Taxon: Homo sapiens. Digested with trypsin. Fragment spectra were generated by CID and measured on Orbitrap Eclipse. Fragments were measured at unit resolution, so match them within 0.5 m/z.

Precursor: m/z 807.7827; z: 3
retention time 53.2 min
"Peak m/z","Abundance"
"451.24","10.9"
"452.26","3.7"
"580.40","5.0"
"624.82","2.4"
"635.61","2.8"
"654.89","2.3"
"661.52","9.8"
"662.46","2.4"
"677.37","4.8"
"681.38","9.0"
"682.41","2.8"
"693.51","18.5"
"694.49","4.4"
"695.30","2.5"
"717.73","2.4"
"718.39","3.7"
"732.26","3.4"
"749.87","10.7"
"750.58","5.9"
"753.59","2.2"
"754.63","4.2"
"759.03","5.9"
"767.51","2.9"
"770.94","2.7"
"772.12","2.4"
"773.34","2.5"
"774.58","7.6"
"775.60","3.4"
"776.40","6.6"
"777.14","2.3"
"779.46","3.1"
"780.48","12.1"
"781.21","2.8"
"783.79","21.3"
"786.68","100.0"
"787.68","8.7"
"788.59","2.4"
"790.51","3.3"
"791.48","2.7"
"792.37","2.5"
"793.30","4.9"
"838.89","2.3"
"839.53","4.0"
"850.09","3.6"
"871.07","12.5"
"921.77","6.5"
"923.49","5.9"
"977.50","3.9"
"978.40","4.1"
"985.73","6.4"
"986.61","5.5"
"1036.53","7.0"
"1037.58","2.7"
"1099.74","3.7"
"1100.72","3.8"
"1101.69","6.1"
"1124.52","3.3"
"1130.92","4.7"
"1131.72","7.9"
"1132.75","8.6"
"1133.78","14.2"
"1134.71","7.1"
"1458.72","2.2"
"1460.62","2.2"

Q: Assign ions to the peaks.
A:
693.51: b7²⁺
871.07: b10²⁺
451.24: y1
749.87: b8²⁺
681.38: y3
1036.53: y6
580.40: y2
682.41: y3 isotope
1037.58: y6 isotope

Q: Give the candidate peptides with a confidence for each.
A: [+304.2071]-M[+15.9949]K[+304.2071]GEAEDILETEK[+304.2071]
Confidence in the match: near certain
Competing matches: nothing close

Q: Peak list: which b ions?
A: b7, b8 and b10.

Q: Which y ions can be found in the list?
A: y1, y2, y3 and y6.

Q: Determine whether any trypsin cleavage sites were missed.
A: Missed cleavage count: 1; located after K2.

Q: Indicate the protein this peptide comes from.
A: Plasminogen receptor (KT) (PLGRKT, Q9HBL7), residues 106 to 118.